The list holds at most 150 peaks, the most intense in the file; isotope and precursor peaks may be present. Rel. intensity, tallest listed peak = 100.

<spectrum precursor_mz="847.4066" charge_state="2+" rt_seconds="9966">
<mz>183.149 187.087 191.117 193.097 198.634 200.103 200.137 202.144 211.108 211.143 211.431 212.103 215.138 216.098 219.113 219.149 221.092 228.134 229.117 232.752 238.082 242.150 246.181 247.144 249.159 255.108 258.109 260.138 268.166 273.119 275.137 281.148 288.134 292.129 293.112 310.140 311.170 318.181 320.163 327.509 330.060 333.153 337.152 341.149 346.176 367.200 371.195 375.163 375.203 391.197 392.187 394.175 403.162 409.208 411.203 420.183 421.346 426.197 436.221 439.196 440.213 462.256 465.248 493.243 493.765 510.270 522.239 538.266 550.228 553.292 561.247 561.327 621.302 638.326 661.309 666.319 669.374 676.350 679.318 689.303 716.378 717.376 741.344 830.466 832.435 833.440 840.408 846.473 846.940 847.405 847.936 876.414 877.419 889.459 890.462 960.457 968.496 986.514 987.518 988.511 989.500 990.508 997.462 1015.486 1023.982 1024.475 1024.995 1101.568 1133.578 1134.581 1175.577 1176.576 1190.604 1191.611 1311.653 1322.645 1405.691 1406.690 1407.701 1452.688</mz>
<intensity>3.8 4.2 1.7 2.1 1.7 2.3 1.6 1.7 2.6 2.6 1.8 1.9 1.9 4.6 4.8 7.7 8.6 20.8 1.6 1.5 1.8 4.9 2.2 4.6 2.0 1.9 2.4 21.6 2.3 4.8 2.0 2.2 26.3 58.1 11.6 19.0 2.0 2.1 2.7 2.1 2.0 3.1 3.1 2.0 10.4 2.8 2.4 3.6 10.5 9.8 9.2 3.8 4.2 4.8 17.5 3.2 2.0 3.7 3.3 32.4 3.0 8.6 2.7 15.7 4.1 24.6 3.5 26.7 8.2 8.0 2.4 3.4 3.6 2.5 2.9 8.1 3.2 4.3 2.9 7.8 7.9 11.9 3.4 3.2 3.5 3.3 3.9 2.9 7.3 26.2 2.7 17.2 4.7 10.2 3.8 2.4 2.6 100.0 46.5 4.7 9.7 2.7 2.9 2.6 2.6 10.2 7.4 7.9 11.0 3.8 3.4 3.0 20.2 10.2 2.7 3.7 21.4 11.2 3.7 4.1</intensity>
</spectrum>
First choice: TWSQGFPGGVDVSEVK via the M+1 peak, 90%
Monoisotopic mass: 1691.8155 Da; Share of listed intensity explained: 37%; Bonds covered: 11 of 15; From protein: TOM1-like protein 1 (TOM1L1, O75674); Location: 125-140; Species: Homo sapiens; Neutral mass: 1692.799 Da (M+1 peak); Residues whose order the peaks leave open: T1-W2, G9-V10, S13-E14, V15-K16
Annotated peaks: internal PGG = 212.103, y2 = 246.181, internal SQG-18 = 255.108, a2 = 260.138, internal SQG = 273.119, b2 = 288.134, internal PGGV = 311.170, internal QGF = 333.153, internal GVDV = 371.195, b3 = 375.163, internal PGGVD = 426.197, y4 = 462.256, y10^2+ = 493.765, y5 = 561.327, y6 = 676.350, b6-18 = 689.303, y8 = 832.435, y8 M+1 = 833.440, y9 = 889.459, y9 M+1 = 890.462, y10-18 = 968.496, y10 = 986.514, y10 M+1 = 987.518, y11 = 1133.578, y11 M+1 = 1134.581, y12 = 1190.604, y12 M+1 = 1191.611, y14 = 1405.691, y14 M+1 = 1406.690, y14 M+2 = 1407.701

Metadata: Species of origin: Homo sapiens. Recorded for this sample: material: cell lysate tryptic digest; method: 1D RP UHPLC-MS/MS, 360 min gradient. The proteins had been digested by trypsin. Precursor fragmentation: HCD.